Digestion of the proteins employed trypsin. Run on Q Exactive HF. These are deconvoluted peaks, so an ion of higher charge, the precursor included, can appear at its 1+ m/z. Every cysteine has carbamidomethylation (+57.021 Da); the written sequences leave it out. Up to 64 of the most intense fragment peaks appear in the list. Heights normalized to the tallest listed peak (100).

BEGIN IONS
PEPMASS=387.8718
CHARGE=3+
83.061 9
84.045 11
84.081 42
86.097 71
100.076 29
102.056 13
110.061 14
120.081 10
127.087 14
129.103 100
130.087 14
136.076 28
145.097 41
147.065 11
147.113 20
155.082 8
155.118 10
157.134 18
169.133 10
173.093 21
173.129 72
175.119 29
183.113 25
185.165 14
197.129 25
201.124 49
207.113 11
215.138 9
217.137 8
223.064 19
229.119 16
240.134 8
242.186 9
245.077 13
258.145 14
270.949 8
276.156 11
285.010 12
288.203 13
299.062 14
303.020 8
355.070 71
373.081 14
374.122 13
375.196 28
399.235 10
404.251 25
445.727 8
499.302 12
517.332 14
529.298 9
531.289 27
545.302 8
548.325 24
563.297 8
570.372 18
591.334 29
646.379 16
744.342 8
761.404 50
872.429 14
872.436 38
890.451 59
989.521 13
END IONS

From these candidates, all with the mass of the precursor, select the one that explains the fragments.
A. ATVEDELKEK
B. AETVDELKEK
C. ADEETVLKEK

The answer is A.

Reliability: 0.99
Peak annotations:
y1 147.113
y2 276.156
y3 404.251
y4 517.332
y5 646.379
y6 761.404
y7 890.451
y7++ 445.727
y8 989.521
b2 173.093
y1-H2O 129.103
y1-NH3 130.087
y2-H2O 258.145
y7-H2O 872.436
b2-H2O 155.082
a2 145.097
int(EDE) 374.122
Imm-E-H2O 84.045
Imm-K-NH3 84.081
Imm-L/I 86.097
Imm-E 102.056